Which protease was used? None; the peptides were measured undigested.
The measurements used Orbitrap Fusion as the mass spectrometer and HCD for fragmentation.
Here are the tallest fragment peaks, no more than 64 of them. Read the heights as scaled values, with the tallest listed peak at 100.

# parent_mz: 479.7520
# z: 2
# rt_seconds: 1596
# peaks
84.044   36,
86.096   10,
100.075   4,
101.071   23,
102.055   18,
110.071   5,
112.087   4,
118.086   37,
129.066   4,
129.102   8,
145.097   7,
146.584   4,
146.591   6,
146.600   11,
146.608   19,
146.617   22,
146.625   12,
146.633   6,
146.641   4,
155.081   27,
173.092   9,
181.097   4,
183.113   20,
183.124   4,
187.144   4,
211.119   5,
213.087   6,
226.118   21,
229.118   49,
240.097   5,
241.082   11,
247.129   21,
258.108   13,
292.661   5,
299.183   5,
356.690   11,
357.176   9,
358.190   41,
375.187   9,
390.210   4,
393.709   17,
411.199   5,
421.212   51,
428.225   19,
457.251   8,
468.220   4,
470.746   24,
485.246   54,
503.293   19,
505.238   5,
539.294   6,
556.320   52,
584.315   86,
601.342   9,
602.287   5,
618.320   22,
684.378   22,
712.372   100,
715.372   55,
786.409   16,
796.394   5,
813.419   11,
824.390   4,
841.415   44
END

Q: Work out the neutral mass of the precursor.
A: With 1.00728 as the proton mass, (m/z − 1.00728) × 2 = 957.489 Da.

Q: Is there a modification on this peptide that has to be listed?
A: None.

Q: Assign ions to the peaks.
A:
118.086: y1
247.129: y2
375.187: y3
299.183: b3
428.225: b4
485.246: b5
584.315: b6
292.661: b6++
712.372: b7
356.690: b7++
841.415: b8
421.212: b8++
100.075: y1-H2O
229.118: y2-H2O
357.176: y3-H2O
211.119: b2-NH3
411.199: b4-NH3
468.220: b5-NH3
824.390: b8-NH3
457.251: a5
556.320: a6
684.378: a7
813.419: a8
470.746: p-H2O++
240.097: int. QE-H2O
258.108: int. QE
84.044: imm. E-H2O
101.071: imm. Q
102.055: imm. E
112.087: imm. R-NH3

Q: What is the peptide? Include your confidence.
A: {"RAAEGVQEV": "confident"}

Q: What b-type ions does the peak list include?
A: b3, b4, b5, b6, b7 and b8.

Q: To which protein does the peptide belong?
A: Alpha-1-syntrophin (SNTA1, Q13424), residues 402 to 410.

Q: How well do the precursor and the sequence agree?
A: Theoretical m/z = 479.7513, thus error = +1.6 ppm.

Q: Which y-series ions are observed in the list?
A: y1, y2 and y3.